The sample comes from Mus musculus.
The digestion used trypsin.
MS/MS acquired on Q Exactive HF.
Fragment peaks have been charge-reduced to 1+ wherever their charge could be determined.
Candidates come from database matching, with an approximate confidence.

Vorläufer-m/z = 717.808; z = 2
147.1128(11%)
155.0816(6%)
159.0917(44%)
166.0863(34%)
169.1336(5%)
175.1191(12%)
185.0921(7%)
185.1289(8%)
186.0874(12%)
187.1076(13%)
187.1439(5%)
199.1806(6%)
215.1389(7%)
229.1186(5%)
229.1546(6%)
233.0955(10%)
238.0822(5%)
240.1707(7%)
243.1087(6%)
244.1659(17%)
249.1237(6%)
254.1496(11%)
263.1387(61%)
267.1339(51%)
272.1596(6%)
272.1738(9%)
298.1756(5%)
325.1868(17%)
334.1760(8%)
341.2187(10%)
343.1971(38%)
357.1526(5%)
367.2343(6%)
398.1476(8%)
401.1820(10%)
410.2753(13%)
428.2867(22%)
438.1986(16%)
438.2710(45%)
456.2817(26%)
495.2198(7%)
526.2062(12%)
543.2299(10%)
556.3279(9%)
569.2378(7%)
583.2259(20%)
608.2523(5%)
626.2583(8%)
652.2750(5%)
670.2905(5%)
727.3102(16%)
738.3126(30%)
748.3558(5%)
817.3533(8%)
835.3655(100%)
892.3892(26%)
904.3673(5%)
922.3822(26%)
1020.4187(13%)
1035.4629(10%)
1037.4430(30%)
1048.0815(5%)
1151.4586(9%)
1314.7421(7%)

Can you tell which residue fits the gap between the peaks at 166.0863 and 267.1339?
Spacing 101.0476 -> threonine (T), residue mass 101.0477.

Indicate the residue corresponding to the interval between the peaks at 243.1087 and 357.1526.
A gap of 114.0439 fits asparagine (N), residue mass 114.0429.

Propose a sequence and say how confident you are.
GQGNWGPPGGEMTF - 0.99

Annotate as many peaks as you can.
[(166.0863, "y1"), (267.1339, "y2"), (738.3126, "y7"), (835.3655, "y8"), (892.3892, "y9"), (186.0874, "b2"), (243.1087, "b3"), (357.1526, "b4"), (543.2299, "b5"), (1037.4430, "b11"), (249.1237, "y2-H2O"), (817.3533, "y8-H2O"), (526.2062, "b5-NH3"), (583.2259, "b6-NH3"), (1020.4187, "b11-NH3"), (1151.4586, "b12-NH3"), (155.0816, "int(GP)"), (233.0955, "int(MT)"), (438.1986, "int(PPGGE)"), (569.2378, "int(PPGGEM)"), (159.0917, "immonium W")]